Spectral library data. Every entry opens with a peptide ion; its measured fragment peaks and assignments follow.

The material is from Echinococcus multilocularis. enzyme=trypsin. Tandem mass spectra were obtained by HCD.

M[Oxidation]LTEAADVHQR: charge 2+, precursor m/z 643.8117
#1 1149.556|0.04
#2 1139.572|0.07 [y(10)]
#3 1026.496|0.75 [y(9)]
#4 1009.470|0.05 [y(9)-17]
#5 1008.485|0.05 [y(9)-18]
#6 925.449|0.53 [y(8)]
#7 907.441|0.07 [y(8)-18]
#8 796.406|0.55 [y(7)]
#9 779.373|0.05 [y(7)-17]
#10 765.422|0.07
#11 764.917|0.05
#12 725.369|0.45 [y(6)]
#13 679.898|0.04
#14 679.385|0.04
#15 654.333|0.24 [y(5)]
#16 612.316|0.04
#17 575.288|0.07
#18 558.255|0.05
#19 539.306|0.50 [y(4)]
#20 530.257|0.07
#21 522.277|0.05 [y(4)-17]
#22 513.752|0.06 [y(9)^2+]
#23 504.749|0.04 [y(9)-18^2+]
#24 463.227|0.03 [y(8)^2+]
#25 454.224|0.04 [y(8)-18^2+]
#26 440.235|0.20 [y(3)]
#27 431.236|0.04
#28 428.250|0.04
#29 423.205|0.04 [y(3)-17]
#30 402.164|0.06
#31 398.707|0.04 [y(7)^2+]
#32 362.174|0.14 [b(3)]
#33 354.167|0.05
#34 344.165|0.11 [b(3)-18]
#35 303.178|0.15 [y(2)]
#36 302.661|0.09
#37 302.136|0.06 [internal-TEA]
#38 298.176|0.09 [b(3)-64]
#39 286.150|0.04 [y(2)-17]
#40 284.126|0.05 [internal-TEA-18]
#41 280.167|0.05
#42 270.145|0.04
#43 261.127|0.58 [b(2)]
#44 233.132|1.00 [a(2)]
#45 231.098|0.08 [internal-TE]
#46 216.408|0.15
#47 213.087|0.05 [internal-TE-18]
#48 204.085|0.04
#49 200.104|0.11
#50 197.128|0.26 [b(2)-64]
#51 186.076|0.05
#52 183.076|0.05
#53 175.119|0.19 [y(1)]
#54 169.134|0.44
#55 148.042|0.04
#56 141.102|0.06
#57 138.055|0.11
#58 136.076|0.04
#59 130.032|0.07
#60 129.103|0.16
#61 126.055|0.05
#62 124.112|0.05
#63 110.072|0.07 [immonium H]
#64 101.071|0.05 [immonium Q]
Match probability: 0.99

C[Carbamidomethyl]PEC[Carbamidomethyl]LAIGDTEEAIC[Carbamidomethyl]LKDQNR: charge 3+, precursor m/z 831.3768
#1 1403.749|0.19
#2 1280.589|0.16
#3 1260.587|0.25
#4 1246.620|0.23 [y(10)]
#5 1191.595|0.25
#6 1142.642|0.20
#7 1133.539|0.16
#8 1118.565|0.23
#9 1117.587|0.37 [y(9)]
#10 1056.006|0.15
#11 1047.540|0.29
#12 1046.554|0.50 [y(8)]
#13 1034.480|0.36
#14 1029.572|0.43
#15 1001.538|0.16
#16 987.531|0.15
#17 973.491|0.21 [y(17)^2+]
#18 933.452|1.00 [y(7)]
#19 917.452|0.40
#20 916.938|0.28 [y(16)^2+]
#21 916.491|0.56
#22 881.932|0.30
#23 881.422|0.20 [y(15)^2+]
#24 878.436|0.19
#25 877.446|0.23
#26 876.458|0.39
#27 844.373|0.30 [b(7)]
#28 824.884|0.45 [y(14)^2+]
#29 807.384|0.17
#30 796.380|0.16 [y(13)^2+]
#31 779.394|0.16
#32 773.420|0.25 [y(6)]
#33 731.284|0.21 [b(6)]
#34 722.379|0.21
#35 699.348|0.19
#36 695.848|0.15
#37 660.352|0.34 [y(5)]
#38 654.336|0.15
#39 629.351|0.18
#40 588.293|0.16
#41 586.273|0.30
#42 532.254|0.32 [y(4)]
#43 467.234|0.19 [y(7)^2+]
#44 417.220|0.59 [y(3)]
#45 399.186|0.31
#46 387.133|0.84 [b(3)]
#47 345.159|0.25 [internal-C[Carbamidomethyl]LA]
#48 303.213|0.33
#49 302.644|0.46
#50 300.171|0.21
#51 282.181|0.24
#52 272.175|0.21
#53 260.107|0.18
#54 258.089|0.15 [b(2)]
#55 249.160|0.24
#56 249.124|0.15
#57 227.103|0.18
#58 221.128|0.21
#59 213.161|0.16
#60 211.144|0.18
#61 201.124|0.29
#62 197.128|0.39
#63 185.164|0.30
#64 175.119|0.63 [y(1)]
Match probability: 0.99

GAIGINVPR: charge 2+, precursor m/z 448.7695
#1 768.475|0.03 [y(7)]
#2 655.388|0.42 [y(6)]
#3 655.262|0.01
#4 598.367|0.09 [y(5)]
#5 485.283|0.18 [y(4)]
#6 468.260|0.02 [y(4)-17]
#7 371.240|0.04 [y(3)]
#8 354.216|0.01 [y(3)-17]
#9 302.635|0.02
#10 299.172|0.06 [b(4)]
#11 285.156|0.05 [internal-GIN]
#12 272.171|0.10 [y(2)]
#13 271.178|0.03 [a(4)]
#14 255.145|0.11 [y(2)-17]
#15 244.165|0.02
#16 242.150|0.03 [b(3)]
#17 228.135|0.02 [internal-IN]
#18 224.140|0.01 [b(3)-18]
#19 216.396|0.01
#20 216.376|0.05
#21 197.128|0.04 [internal-VP]
#22 186.125|0.02
#23 175.119|0.04 [y(1)]
#24 171.112|0.04 [internal-IG]
#25 157.134|0.02
#26 147.112|0.01
#27 143.118|0.04 [internal-IG-28]
#28 130.065|0.01
#29 129.102|0.02
#30 129.066|0.04 [b(2)]
#31 120.081|0.01
#32 112.087|0.01 [immonium R-17]
#33 101.071|0.08 [a(2)]
#34 86.097|1.00 [immonium L/I]
#35 84.081|0.01
#36 72.819|0.01
#37 70.066|0.09 [immonium P]
#38 69.071|0.02
Match probability: 0.99